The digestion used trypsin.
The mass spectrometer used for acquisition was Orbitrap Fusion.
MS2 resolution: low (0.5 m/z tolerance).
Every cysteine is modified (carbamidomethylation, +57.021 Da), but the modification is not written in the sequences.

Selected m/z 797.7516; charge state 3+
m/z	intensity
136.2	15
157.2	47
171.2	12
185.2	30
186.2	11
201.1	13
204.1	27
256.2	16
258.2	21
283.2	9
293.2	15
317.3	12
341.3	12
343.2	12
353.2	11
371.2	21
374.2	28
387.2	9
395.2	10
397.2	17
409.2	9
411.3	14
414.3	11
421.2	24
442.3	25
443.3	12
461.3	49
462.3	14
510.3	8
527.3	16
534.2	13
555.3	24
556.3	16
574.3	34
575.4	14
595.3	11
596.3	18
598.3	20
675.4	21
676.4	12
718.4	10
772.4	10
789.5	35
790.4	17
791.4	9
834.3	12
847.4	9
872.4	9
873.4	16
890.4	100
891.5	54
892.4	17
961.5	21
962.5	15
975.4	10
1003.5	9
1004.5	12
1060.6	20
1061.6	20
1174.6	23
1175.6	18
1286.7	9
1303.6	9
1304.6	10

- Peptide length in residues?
  Number of residues: 23.

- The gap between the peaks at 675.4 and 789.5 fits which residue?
  A difference of 114.1 is observed; it matches asparagine (N), residue mass 114.0.

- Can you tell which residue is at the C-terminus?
  Residue: lysine (K).

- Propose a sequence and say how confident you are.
  1) AIAEGIYEQLENGITNTLSGLGK (99%)

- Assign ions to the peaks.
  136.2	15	Imm-Y
157.2	47	a(2)+
171.2	12	unassigned
185.2	30	b(2)+
186.2	11	unassigned
201.1	13	unassigned
204.1	27	y(2)+
256.2	16	b(3)+
258.2	21	unassigned
283.2	9	unassigned
293.2	15	unassigned
317.3	12	y(3)+
341.3	12	unassigned
343.2	12	unassigned
353.2	11	unassigned
371.2	21	unassigned
374.2	28	y(4)+
387.2	9	unassigned
395.2	10	unassigned
397.2	17	unassigned
409.2	9	unassigned
411.3	14	unassigned
414.3	11	a(5)+
421.2	24	unassigned
442.3	25	b(5)+
443.3	12	unassigned
461.3	49	y(5)+
462.3	14	y(5)+ 13C
510.3	8	unassigned
527.3	16	a(6)+
534.2	13	unassigned
555.3	24	b(6)+
556.3	16	unassigned
574.3	34	y(6)+
575.4	14	y(6)+ 13C
595.3	11	unassigned
596.3	18	unassigned
598.3	20	unassigned
675.4	21	y(7)+
676.4	12	unassigned
718.4	10	b(7)+
772.4	10	y(8)-NH3+
789.5	35	y(8)+
790.4	17	y(8)+ 13C
791.4	9	unassigned
834.3	12	unassigned
847.4	9	b(8)+
872.4	9	unassigned
873.4	16	y(9)-NH3+
890.4	100	y(9)+
891.5	54	y(9)+ 13C
892.4	17	unassigned
961.5	21	unassigned
962.5	15	unassigned
975.4	10	b(9)+
1003.5	9	y(10)+
1004.5	12	unassigned
1060.6	20	y(11)+ or a(10)+
1061.6	20	unassigned
1174.6	23	y(12)+
1175.6	18	y(12)+ 13C
1286.7	9	y(13)-NH3+
1303.6	9	unassigned
1304.6	10	unassigned

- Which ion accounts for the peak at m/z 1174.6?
  The ion observed at m/z 1174.6 is y(12)+. It represents the last 12 residues (NGITNTLSGLGK), charge 1+.